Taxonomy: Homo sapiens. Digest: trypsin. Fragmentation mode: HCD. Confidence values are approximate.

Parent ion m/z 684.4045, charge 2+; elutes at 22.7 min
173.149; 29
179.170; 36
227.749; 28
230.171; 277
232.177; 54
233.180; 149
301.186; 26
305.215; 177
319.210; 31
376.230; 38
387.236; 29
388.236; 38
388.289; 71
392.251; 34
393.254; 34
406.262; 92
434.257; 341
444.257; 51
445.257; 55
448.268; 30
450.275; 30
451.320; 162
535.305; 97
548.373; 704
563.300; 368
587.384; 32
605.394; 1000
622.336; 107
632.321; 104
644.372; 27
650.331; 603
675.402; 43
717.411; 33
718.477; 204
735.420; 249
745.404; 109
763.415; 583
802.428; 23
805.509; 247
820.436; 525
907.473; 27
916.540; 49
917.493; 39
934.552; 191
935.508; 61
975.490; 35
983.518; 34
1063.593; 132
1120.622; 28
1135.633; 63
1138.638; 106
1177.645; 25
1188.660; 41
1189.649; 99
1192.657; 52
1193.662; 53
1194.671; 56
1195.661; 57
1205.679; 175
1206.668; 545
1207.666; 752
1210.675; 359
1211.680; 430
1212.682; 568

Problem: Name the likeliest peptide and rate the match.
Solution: [+304.2071]-EESLGPK[+304.2071] (99%)

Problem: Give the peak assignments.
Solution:
  305.215 cleaved tag
  406.262 a1
  434.257 b1
  451.320 y1
  535.305 a2
  548.373 y2
  563.300 b2
  587.384 y3-H2O
  605.394 y3
  622.336 a3
  632.321 b3-H2O
  650.331 b3
  675.402 precursor-H2O++
  718.477 y4
  735.420 a4
  745.404 b4-H2O
  763.415 b4
  802.428 b5-H2O
  805.509 y5
  820.436 b5
  916.540 y6-H2O
  917.493 b6
  934.552 y6

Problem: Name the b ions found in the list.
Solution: b1, b2, b3, b4, b5 and b6.